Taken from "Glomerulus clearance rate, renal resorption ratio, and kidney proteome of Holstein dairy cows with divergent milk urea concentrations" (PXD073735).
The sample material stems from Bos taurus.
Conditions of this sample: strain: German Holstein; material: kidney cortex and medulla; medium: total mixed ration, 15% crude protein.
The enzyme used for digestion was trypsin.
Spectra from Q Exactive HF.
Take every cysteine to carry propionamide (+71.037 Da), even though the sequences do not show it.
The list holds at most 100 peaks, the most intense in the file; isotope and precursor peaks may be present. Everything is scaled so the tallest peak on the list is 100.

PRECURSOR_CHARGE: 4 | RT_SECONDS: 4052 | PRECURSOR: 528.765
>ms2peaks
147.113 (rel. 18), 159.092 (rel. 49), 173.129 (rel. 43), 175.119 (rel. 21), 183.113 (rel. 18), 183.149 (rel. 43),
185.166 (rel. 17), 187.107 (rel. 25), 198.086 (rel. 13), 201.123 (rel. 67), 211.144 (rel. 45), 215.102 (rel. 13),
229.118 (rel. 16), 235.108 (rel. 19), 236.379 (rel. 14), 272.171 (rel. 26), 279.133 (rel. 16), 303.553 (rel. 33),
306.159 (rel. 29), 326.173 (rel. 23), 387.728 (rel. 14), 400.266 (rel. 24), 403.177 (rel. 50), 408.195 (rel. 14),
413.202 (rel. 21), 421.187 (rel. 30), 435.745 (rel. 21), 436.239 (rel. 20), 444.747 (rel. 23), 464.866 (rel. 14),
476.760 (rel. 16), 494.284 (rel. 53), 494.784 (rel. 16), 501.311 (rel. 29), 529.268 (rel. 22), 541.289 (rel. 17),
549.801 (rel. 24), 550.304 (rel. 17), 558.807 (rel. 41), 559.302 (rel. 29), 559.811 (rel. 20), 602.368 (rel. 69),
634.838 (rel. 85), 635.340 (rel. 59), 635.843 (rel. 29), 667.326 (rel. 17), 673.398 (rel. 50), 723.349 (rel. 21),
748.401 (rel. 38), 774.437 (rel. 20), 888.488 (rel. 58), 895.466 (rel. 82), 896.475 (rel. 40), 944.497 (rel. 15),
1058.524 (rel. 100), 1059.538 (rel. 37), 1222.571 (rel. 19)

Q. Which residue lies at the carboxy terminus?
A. Arginine, symbol R.

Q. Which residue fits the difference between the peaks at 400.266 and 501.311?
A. The observed gap, 101.045, agrees with the residue mass of threonine (T), 101.048.

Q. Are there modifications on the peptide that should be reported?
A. No modifications to list.

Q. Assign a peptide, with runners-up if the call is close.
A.
#1 FSWFVDDVEVNTATTKPR (prob. 99%)

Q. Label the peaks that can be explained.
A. y5 = 602.368, internal VE-CO = 201.123, y8 = 888.488, y9^2 = 494.284, y6 = 673.398, b3-H2O = 403.177, immonium W = 159.092, y10^2 = 558.807, b3 = 421.187, y4 = 501.311, y2 = 272.171, internal VD-CO = 187.107, y10-H2O^2 = 549.801, y3 = 400.266, y8^2 = 444.747, y8-H2O^2 = 435.745, y1 = 175.119, y8-NH3^2 = 436.239, y7 = 774.437, b2 = 235.108, b5 = 667.326, y10-H2O^2+i = 550.304, y9^2+i = 494.784, internal VE = 229.118, y7^2 = 387.728, internal VD = 215.102

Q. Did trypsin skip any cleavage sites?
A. Zero.

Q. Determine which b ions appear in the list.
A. b2, b3 and b5.

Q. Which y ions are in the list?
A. y1, y2, y3, y4, y5, y6, y7, y8, y9 and y10.

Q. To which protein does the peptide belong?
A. Ig-like domain-containing protein (A0A3Q1M3L6), residues 181 to 198.